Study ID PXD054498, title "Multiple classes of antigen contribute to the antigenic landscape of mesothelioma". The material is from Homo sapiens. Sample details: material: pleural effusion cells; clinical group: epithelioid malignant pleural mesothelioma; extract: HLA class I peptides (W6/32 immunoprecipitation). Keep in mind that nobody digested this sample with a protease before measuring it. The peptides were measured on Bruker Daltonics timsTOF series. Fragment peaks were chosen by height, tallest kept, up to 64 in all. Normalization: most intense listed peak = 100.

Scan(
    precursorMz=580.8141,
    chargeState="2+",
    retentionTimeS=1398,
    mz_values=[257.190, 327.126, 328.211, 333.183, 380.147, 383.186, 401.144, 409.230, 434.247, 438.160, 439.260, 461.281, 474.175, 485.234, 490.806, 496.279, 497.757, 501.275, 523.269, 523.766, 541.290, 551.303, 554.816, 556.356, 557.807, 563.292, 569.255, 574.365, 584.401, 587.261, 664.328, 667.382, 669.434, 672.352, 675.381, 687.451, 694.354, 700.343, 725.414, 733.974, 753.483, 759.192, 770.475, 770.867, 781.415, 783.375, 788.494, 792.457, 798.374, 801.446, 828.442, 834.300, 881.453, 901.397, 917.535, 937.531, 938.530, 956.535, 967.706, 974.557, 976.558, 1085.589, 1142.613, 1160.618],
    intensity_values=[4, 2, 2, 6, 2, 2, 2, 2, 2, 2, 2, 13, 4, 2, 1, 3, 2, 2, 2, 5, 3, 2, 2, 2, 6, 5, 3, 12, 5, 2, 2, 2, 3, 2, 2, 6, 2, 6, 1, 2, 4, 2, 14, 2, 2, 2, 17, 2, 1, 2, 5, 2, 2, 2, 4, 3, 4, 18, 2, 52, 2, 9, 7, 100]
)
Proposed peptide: GEGETLLKKW (0.99)
PTMs: none | Molecular formula: C53H85N13O16 | Monoisotopic mass: 1159.6237 Da | Bonds covered: 8 of 9 | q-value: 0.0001 | Source protein: Leucine-rich repeat serine/threonine-protein kinase 2 (LRRK2, Q5S007) | Residues: 1802-1811 | Organism: Homo sapiens | Residues the ladder does not order: G1-E2
Fragment assignments:
461.281 → y3
574.365 → y4
687.451 → y5
788.494 → y6
917.535 → y7
974.557 → y8
474.175 → b5
587.261 → b6
700.343 → b7
828.442 → b8
956.535 → b9
556.356 → y4-18
1085.589 → y9-18
569.255 → b6-18
938.530 → b9-18
672.352 → a7
1160.618 → precursor
257.190 → int(KK)